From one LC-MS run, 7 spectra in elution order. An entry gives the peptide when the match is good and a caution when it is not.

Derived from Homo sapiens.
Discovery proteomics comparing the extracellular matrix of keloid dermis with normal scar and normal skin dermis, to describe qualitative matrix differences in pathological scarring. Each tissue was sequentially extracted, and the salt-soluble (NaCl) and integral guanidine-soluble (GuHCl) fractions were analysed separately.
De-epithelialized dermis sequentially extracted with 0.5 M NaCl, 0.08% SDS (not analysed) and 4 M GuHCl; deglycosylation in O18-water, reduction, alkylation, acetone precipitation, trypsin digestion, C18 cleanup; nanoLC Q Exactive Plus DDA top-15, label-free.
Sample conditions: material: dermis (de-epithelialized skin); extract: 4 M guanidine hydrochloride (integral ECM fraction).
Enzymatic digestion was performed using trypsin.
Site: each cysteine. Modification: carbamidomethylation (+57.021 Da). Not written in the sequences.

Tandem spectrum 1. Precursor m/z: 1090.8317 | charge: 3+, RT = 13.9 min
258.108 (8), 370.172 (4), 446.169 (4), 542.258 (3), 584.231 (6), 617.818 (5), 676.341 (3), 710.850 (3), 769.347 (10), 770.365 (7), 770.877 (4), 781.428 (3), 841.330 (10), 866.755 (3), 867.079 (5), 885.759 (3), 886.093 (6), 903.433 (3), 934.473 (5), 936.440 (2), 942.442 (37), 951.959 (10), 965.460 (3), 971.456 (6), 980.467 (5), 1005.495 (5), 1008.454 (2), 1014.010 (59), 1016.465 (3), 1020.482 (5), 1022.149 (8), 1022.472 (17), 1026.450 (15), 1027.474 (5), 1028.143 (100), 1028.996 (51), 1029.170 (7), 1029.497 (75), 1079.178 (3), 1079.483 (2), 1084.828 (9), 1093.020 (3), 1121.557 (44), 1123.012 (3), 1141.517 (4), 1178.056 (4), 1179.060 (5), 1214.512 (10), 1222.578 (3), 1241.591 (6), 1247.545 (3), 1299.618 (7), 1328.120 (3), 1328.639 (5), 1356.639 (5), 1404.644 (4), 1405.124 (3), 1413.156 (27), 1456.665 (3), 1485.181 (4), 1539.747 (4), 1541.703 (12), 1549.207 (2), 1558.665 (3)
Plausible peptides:
1) GMP[Oxidation]GSP[Oxidation]GGPGSDGKPGPP[Oxidation]GSQGESGRP[Oxidation]GPPGPSGPR	very weak
2) GMP[Oxidation]GSP[Oxidation]GGPGSDGKPGPP[Oxidation]GSQGESGRPGPP[Oxidation]GPSGPR	very weak
Peaks accounted for, taking the likeliest candidate: 934.473 [y10], 617.818 [y13++], 710.850 [y15++], 903.433 [y19++], 951.959 [y20++], 980.467 [y21++], 1028.996 [y22++], 1093.020 [y23++], 1121.557 [y24++], 1179.060 [y25++], 1222.578 [y26++], 1299.618 [y28++], 1328.120 [y29++], 1356.639 [y30++], 1413.156 [y31++], 1456.665 [y32++], 1485.181 [y33++], 1541.703 [y34++], 1028.143 [y34+++], 446.169 [b5], 1214.512 [b14], 971.456 [y21-H2O++], 1020.482 [y22-NH3++], 1404.644 [y31-NH3++], 1084.828 [p-H2O+++], 258.108 [int P[Oxidation]GS], 542.258 [int PGSDGK], 1029.497 [y22++ isotope]

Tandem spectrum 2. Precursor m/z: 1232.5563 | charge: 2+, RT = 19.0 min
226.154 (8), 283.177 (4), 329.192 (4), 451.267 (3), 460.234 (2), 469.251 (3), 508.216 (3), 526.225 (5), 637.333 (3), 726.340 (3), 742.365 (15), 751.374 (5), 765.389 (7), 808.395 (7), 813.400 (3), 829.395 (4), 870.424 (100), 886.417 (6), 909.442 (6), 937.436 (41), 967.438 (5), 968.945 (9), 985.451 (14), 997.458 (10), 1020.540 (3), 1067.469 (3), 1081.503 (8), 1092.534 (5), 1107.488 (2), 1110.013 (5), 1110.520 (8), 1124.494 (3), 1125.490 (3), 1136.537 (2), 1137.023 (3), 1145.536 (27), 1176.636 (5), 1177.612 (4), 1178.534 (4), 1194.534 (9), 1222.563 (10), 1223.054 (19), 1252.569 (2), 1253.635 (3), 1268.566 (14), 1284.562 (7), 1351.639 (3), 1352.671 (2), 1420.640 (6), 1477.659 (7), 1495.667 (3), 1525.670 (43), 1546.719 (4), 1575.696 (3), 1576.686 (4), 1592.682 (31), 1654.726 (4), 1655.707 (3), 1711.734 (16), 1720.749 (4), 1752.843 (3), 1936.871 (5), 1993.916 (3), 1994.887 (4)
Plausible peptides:
1) GDAGPAGPKGEPGSPGEN[Deamidated]GAPGQM[Oxidation]GPR as its M+2 isotope	moderate
Peaks accounted for: 329.192 [y3], 829.395 [y8], 886.417 [y9], 1284.562 [y13], 1525.670 [y16], 1654.726 [y17], 1711.734 [y18], 1936.871 [y20], 968.945 [y20++], 1993.916 [y21], 997.458 [y21++], 1081.503 [y23++], 1110.013 [y24++], 1145.536 [y25++], 526.225 [b7], 751.374 [b9], 808.395 [b10], 937.436 [b11], 1178.534 [b14], 1576.686 [b18], 1067.469 [b24++], 1136.537 [y25-H2O++], 1137.023 [y25-NH3++], 1194.534 [y26-NH3++], 508.216 [b7-H2O], 909.442 [a11], 1222.563 [p-H2O++], 1223.054 [p-NH3++], 226.154 [int PK], 283.177 [int GPK], 451.267 [int PAGPK], 1110.520 [y24++ isotope]

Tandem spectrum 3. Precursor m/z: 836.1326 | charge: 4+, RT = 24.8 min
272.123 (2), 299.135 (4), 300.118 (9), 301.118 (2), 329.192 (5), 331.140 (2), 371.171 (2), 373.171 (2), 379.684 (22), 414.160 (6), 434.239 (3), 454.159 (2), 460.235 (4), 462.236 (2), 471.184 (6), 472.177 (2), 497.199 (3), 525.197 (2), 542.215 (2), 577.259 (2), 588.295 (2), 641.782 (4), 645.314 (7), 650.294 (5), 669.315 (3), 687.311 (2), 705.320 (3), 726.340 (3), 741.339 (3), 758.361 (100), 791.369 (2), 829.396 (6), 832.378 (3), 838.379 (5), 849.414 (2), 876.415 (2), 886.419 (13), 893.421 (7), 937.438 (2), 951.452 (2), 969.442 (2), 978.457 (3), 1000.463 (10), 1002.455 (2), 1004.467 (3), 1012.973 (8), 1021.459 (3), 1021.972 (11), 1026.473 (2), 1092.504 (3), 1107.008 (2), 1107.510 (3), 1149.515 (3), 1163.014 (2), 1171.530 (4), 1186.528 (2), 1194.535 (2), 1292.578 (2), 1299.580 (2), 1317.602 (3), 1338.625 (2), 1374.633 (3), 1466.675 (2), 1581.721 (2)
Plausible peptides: no confident match

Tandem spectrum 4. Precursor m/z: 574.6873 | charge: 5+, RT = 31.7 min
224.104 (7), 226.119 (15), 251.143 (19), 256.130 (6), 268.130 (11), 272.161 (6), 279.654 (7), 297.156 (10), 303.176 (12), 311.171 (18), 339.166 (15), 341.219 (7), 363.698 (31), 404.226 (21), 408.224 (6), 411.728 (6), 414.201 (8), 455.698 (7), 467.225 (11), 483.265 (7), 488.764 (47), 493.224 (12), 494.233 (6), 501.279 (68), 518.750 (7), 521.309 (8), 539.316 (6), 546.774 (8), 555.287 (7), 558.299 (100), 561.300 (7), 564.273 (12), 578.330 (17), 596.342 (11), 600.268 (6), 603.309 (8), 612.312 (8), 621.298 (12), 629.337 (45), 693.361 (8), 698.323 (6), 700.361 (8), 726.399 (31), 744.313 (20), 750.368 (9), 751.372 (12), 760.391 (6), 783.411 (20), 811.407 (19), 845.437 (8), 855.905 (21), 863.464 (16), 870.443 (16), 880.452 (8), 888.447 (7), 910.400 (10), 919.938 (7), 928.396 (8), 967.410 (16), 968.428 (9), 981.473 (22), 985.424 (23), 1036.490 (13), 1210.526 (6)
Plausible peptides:
1) GLTGPIGPP[Oxidation]GPAGAP[Oxidation]GDKGESGPSGPAGPTGAR	very weak
2) GLTGPIGPP[Oxidation]GPAGAPGDKGESGP[Oxidation]SGPAGPTGAR	very weak
Peaks accounted for, taking the likeliest candidate: 303.176 [y3], 404.226 [y4], 501.279 [y5], 251.143 [y5++], 558.299 [y6], 279.654 [y6++], 629.337 [y7], 363.698 [y8++], 783.411 [y9], 870.443 [y10], 855.905 [y19++], 919.938 [y21++], 272.161 [b3], 539.316 [b6], 596.342 [b7], 863.464 [b10], 483.265 [y5-H2O], 612.312 [y7-NH3], 311.171 [b4-H2O], 408.224 [b5-H2O], 521.309 [b6-H2O], 578.330 [b7-H2O], 226.119 [int GPA], 256.130 [int TGP], 268.130 [int GPP[Oxidation]], 297.156 [int PAGA], 339.166 [int P[Oxidation]GPA], 414.201 [int P[Oxidation]GDK], 467.225 [int P[Oxidation]GPAGA]

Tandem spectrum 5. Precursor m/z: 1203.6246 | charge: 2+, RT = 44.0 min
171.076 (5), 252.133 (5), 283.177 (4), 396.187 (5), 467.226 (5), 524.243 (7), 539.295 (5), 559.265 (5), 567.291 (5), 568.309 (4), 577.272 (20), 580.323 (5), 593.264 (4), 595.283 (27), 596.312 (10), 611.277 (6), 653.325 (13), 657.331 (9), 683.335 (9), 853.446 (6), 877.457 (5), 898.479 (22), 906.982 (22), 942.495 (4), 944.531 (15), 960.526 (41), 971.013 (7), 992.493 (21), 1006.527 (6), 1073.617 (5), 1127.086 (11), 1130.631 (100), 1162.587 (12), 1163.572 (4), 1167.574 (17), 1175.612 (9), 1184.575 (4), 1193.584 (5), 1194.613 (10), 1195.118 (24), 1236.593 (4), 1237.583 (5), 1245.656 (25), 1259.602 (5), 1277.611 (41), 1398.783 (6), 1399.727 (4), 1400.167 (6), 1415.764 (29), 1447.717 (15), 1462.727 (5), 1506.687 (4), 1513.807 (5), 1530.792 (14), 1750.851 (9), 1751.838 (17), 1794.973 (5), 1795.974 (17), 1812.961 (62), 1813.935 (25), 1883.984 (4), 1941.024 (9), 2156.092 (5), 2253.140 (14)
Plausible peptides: none found

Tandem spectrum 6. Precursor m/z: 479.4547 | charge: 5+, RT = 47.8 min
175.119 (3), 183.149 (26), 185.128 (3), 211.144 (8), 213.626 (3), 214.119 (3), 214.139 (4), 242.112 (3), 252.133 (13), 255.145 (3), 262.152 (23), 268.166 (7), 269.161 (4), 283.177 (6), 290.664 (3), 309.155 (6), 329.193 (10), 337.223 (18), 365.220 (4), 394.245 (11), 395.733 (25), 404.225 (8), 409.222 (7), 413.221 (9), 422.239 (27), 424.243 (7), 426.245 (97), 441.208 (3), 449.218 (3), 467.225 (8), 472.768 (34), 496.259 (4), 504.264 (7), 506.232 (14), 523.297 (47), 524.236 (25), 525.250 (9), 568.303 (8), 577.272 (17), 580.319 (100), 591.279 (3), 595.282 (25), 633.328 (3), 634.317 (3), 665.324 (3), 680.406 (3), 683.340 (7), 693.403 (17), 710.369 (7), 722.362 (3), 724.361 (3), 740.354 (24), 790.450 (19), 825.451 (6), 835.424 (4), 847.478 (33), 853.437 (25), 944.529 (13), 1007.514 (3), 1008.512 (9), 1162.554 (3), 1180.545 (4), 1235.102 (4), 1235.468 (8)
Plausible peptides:
1) GPPGSAGAPGKDGLN[Deamidated]GLPGPIGPPGPR as its M+2 isotope	strong
Protein: Collagen alpha-1(I) chain (COL1A1, P02452) | Residues: 1142-1168
Peaks accounted for: 175.119 [y1], 329.193 [y3], 426.245 [y4], 213.626 [y4++], 523.297 [y5], 262.152 [y5++], 580.319 [y6], 290.664 [y6++], 693.403 [y7], 790.450 [y8], 395.733 [y8++], 847.478 [y9], 424.243 [y9++], 944.529 [y10], 472.768 [y10++], 252.133 [b3], 309.155 [b4], 467.225 [b6], 595.282 [b8], 525.250 [b13++], 724.361 [b17++], 255.145 [y2-NH3], 409.222 [y4-NH3], 449.218 [b6-H2O], 506.232 [b7-H2O], 577.272 [b8-H2O], 183.149 [int LP-CO], 211.144 [int LP], 242.112 [int PGS], 268.166 [int GLP], 283.177 [int PGK], 365.220 [int LPGP], 422.239 [int PGPIG], 441.208 [int PGSAGA]

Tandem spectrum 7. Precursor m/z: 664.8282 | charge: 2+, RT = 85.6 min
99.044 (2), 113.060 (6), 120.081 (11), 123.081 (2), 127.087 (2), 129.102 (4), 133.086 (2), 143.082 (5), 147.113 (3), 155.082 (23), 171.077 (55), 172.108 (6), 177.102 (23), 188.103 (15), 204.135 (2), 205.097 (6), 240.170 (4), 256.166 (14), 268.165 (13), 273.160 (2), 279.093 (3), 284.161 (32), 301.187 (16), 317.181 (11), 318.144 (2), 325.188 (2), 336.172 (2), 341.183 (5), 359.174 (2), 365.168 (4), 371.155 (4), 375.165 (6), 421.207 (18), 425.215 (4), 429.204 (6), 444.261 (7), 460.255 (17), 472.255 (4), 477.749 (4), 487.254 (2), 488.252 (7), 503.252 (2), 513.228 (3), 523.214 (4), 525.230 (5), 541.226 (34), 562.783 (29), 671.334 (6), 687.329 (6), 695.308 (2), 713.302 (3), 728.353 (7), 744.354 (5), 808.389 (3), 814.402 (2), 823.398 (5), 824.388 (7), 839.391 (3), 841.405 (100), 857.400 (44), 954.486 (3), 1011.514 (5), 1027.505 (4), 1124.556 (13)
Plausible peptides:
1) GFP[Oxidation]GLP[Oxidation]GPSGEPGK	moderate
Peaks accounted for: 147.113 [y1], 204.135 [y2], 301.187 [y3], 487.254 [y5], 671.334 [y7], 336.172 [y7++], 728.353 [y8], 841.405 [y9], 421.207 [y9++], 954.486 [y10], 477.749 [y10++], 1011.514 [y11], 1124.556 [y12], 562.783 [y12++], 205.097 [b2], 318.144 [b3], 375.165 [b4], 488.252 [b5], 129.102 [y1-H2O], 284.161 [y3-NH3], 823.398 [y9-H2O], 824.388 [b9-H2O], 177.102 [a2], 460.255 [a5], 127.087 [int GP-CO], 143.082 [int P[Oxidation]G-CO], 155.082 [int GP], 171.077 [int P[Oxidation]G], 341.183 [int GLP[Oxidation]G], 371.155 [int PSGE], 525.230 [int PSGEPG], 541.226 [int P[Oxidation]GPSGE], 120.081 [immonium F]